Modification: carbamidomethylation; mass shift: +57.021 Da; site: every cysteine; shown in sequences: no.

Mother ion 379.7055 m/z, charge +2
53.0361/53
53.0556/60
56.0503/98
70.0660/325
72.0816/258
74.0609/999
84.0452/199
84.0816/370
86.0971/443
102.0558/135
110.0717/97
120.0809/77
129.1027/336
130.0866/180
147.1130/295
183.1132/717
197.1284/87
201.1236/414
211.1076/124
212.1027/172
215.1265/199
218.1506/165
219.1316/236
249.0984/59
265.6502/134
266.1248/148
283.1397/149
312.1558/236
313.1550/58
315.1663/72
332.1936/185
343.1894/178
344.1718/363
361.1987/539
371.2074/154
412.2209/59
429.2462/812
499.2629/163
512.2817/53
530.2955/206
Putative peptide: EVTPNAK
Confidence in the match: almost certain
Calculated mass: 757.3970 Da
Error: -0.8 ppm
Cleavages seen: 5 of 6
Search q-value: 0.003
Source protein: Hsc70-interacting protein 2 (HIP-R, Q86DS1)
Organism: Drosophila melanogaster
Order not shown by the fragments: E1-V2
Peak labels: {"70.0660": "imm(P)", "72.0816": "imm(V)", "74.0609": "imm(T)", "84.0452": "imm(E-H2O)", "84.0816": "imm(K-NH3)", "102.0558": "a1", "129.1027": "y1-H2O", "130.0866": "y1-NH3", "147.1130": "y1", "201.1236": "a2", "211.1076": "b2-H2O", "212.1027": "internal PN", "215.1265": "y4^2", "218.1506": "y2", "265.6502": "y5^2", "283.1397": "internal PNA", "312.1558": "b3-H2O", "315.1663": "y3-NH3", "332.1936": "y3", "412.2209": "y4-NH3", "429.2462": "y4", "512.2817": "y5-H2O", "530.2955": "y5"}

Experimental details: Sample species: Drosophila melanogaster. Sample conditions: material: flight muscle. Proteolytic enzyme: trypsin. Mass spectrometer: Q Exactive HF. Fragmentation method: HCD.